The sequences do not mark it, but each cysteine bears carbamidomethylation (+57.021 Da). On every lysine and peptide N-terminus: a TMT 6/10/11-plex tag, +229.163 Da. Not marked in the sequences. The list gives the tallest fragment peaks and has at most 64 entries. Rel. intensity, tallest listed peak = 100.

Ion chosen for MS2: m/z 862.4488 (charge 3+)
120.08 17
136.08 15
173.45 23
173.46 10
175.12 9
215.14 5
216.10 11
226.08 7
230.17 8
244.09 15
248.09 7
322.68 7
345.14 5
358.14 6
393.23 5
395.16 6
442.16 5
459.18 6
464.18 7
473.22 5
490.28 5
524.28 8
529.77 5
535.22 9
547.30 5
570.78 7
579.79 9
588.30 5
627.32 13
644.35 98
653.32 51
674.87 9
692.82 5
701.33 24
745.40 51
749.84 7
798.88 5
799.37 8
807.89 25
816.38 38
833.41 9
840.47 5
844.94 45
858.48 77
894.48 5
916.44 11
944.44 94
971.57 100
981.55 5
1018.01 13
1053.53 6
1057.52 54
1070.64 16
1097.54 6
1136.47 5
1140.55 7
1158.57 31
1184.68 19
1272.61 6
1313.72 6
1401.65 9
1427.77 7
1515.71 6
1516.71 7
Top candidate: YMEYQLTNENVILTPGPAFR [0.99]
Chemical formula: C115[13C]4H182N27[15N]O34S; Monoisotopic mass: 2584.3199 Da; Error: +1.8 ppm; Share of listed intensity explained: 75%; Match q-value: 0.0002; Species: Homo sapiens; Neutral mass: 2584.325 Da
Peak labels: 120.08 [immonium F], 136.08 [immonium Y], 175.12 [y1], 215.14 [internal LT], 216.10 [internal TN], 226.08 [internal NE-H2O], 230.17 [whole tag], 244.09 [internal NE], 322.68 [y6 2+], 345.14 [internal TNE], 358.14 [internal NEN], 393.23 [b1], 459.18 [internal TNEN], 490.28 [y4], 524.28 [b2], 547.30 [y5], 627.32 [y6-NH3], 644.35 [y6], 653.32 [b3], 745.40 [y7], 816.38 [b4], 840.47 [y8-H2O], 858.48 [y8], 916.44 [a5], 944.44 [b5], 971.57 [y9], 1057.52 [b6], 1070.64 [y10], 1140.55 [b7-H2O], 1158.57 [b7], 1184.68 [y11], 1272.61 [b8], 1313.72 [y12], 1401.65 [b9], 1427.77 [y13], 1515.71 [b10], 1516.71 [b10 iso1]

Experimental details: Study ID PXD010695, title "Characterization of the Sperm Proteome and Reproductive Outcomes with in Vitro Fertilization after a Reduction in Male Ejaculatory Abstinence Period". Sample source (organism): Homo sapiens. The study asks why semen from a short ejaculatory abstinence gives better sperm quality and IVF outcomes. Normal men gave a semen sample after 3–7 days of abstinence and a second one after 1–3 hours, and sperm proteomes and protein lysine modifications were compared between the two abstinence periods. Sample details: material: sperm from semen; clinical group: normal. Protein cleavage by trypsin. Fragment spectra were generated by HCD and measured on Orbitrap Fusion.